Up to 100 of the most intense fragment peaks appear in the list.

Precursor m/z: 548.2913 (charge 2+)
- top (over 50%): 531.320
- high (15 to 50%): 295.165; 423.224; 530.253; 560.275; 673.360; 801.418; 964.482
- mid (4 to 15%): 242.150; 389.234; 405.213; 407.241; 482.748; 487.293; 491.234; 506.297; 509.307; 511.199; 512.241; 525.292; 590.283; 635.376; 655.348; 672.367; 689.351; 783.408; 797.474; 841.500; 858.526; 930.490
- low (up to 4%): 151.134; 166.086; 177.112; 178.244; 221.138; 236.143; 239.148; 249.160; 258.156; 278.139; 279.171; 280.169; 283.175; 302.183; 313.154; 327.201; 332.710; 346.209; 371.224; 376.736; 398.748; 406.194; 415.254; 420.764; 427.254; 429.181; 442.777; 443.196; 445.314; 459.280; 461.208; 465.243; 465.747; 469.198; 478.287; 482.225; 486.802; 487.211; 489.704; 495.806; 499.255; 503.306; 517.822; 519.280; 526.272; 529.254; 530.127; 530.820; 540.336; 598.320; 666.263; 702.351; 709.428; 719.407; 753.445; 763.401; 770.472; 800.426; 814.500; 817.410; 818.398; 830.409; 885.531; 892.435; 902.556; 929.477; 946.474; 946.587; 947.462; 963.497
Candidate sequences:
* MLSEVLQYI 99%
Elemental formula: C50H82N10O15S | Monoisotopic mass: 1094.5682 Da | Precursor error: -0.1 ppm | Matched intensity: 36% | Cleavages seen: 5 of 8 | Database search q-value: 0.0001 | From protein: Transcriptional adapter 2-alpha (TADA2A, O75478) | Location: 319-327 | Species: Homo sapiens | Precursor neutral mass: 1094.568 Da | Order not fixed by the main ion series: M1-E4
Annotation:
295.165,y2 +YI
423.224,y3 +Q
635.376,y5 +VL
461.208,b4
560.275,b5 +V
673.360,b6 +L
801.418,b7 +Q
964.482,b8 +Y
405.213,y3-H2O
406.194,y3-NH3
519.280,y4-NH3
443.196,b4-H2O
655.348,b6-H2O
783.408,b7-H2O
946.474,b8-H2O
947.462,b8-NH3

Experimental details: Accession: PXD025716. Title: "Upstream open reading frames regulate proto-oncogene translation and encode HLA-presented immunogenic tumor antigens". Organism: Homo sapiens. Sample conditions: material: CD34-enriched hematopoietic progenitor cells from mobilized blood; clinical group: benign (no hematological malignancy); extract: HLA class I peptides (W6/32 immunoaffinity); method: nano-LC-MS/MS, Orbitrap Fusion Lumos, CID, positive. The peptides under study were measured in the absence of a protease digestion step. Ions fragmented via CID.